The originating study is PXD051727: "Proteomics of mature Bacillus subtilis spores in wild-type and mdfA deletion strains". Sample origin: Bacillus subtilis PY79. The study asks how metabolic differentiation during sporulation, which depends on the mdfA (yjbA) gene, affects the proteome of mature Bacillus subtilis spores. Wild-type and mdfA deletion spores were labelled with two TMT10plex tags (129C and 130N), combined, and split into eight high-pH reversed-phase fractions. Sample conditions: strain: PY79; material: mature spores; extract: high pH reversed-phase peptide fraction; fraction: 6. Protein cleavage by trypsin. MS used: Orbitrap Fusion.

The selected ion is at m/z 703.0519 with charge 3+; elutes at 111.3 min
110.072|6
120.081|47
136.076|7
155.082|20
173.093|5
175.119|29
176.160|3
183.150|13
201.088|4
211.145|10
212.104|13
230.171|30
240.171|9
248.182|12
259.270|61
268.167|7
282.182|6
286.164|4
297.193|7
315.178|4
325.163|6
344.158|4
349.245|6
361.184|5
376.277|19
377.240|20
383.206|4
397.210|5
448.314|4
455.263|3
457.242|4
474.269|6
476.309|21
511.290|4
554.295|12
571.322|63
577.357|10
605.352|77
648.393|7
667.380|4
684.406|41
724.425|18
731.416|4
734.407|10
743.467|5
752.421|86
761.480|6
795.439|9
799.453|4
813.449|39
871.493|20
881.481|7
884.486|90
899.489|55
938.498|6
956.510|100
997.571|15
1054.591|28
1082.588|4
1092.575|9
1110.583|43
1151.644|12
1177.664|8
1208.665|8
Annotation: 175.119 y1 +R; 361.184 y3 +AD; 474.269 y4 +L; 571.322 y5 +P; 286.164 y5^2+; 684.406 y6 +L; 813.449 y7 +E; 884.486 y8 +A; 997.571 y9 +I; 1054.591 y10 +G; 1151.644 y11 +P; 1208.665 y12 +G; 377.240 b1 +[TMT6plex]-F; 476.309 b2 +V; 605.352 b3 +E; 752.421 b4 +F; 899.489 b5 +F; 956.510 b6 +G; 1110.583 b8 +PG; 344.158 y3-NH3; 457.242 y4-NH3; 554.295 y5-NH3; 667.380 y6-NH3; 795.439 y7-H2O; 734.407 b4-H2O; 881.481 b5-H2O; 938.498 b6-H2O; 1092.575 b8-H2O; 349.245 a1; 448.314 a2; 577.357 a3; 724.425 a4; 871.493 a5; 1082.588 a8; 155.082 int GP; 173.093 int AE-CO; 183.150 int LP-CO; 201.088 int AE; 211.145 int LP; 212.104 int GPG; 268.167 int PGI; 282.182 int PLA; 397.210 int PLAD; 120.081 F immonium; 230.171 tag ion
Assignment: [TMT6plex]-FVEFFGPGIAELPLADR
Probability: 99%
Modified residues: a TMT 6/10/11-plex tag on the N-terminus
Formula: C98[13C]4H152N21[15N]O26
Error: -0.7 ppm
Share of listed intensity explained: 85%
Source protein: Aconitate hydratase A (citB, P09339)
Residues the ladder does not order: A15-D16